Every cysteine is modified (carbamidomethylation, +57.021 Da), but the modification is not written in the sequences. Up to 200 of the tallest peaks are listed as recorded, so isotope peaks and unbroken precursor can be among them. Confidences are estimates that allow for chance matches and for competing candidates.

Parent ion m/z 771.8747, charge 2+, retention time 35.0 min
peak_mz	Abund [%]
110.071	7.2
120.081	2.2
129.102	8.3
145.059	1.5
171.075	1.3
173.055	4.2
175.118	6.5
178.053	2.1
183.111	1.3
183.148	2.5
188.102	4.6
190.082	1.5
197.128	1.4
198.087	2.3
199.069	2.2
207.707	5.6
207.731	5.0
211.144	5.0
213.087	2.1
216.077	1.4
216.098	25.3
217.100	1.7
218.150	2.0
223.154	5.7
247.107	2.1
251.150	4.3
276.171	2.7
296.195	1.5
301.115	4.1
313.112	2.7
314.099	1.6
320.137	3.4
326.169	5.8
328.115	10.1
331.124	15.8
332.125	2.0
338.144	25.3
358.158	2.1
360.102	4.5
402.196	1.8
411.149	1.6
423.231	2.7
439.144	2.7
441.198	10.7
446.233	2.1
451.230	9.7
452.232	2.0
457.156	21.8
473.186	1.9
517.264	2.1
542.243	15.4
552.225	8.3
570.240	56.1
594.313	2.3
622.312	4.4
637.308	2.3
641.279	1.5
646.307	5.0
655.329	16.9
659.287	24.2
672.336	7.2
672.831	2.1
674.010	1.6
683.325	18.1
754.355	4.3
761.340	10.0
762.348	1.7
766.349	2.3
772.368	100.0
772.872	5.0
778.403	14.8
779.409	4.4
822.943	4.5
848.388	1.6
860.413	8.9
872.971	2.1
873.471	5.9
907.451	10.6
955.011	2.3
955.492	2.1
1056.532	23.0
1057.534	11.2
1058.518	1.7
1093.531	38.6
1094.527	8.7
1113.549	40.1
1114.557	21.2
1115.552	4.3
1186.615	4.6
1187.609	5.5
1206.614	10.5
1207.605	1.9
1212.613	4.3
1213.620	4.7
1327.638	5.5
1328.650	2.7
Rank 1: NTDVGPVVDEAAAER (99%)
Molecular formula: C63H103N19O26; Calculated monoisotopic mass: 1541.7322 Da; Bond coverage: 10 of 14; Protein match: NAD-dependent aldehyde dehydrogenase (RAM_03975, A0A9R0NRG6)
Ion assignments:
- y_1, 175.118
- a_2, 188.102
- b_2-H2O, 198.087
- b_2-NH3, 199.069
- b_2, 216.098
- b_2 iso1, 217.100
- internal PVV, 296.195
- b_3-H2O, 313.112
- b_3-NH3, 314.099
- b_3, 331.124
- b_3 iso1, 332.125
- y_4, 446.233
- y_5, 517.264
- y_6, 646.307
- y_13-H2O 2+, 655.329
- b_7, 683.325
- y_7, 761.340
- y_7 iso1, 762.348
- y_8, 860.413
- y_10, 1056.532
- y_10 iso1, 1057.534
- y_11, 1113.549
- y_11 iso1, 1114.557
- y_11 iso2, 1115.552
- y_12, 1212.613
- y_12 iso1, 1213.620
- y_13, 1327.638
- y_13 iso1, 1328.650

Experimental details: Sample origin: Amycolatopsis mediterranei S699. Experimental condition: material: cells. For digestion, trypsin was used. The mass spectrometer used for acquisition was Q Exactive.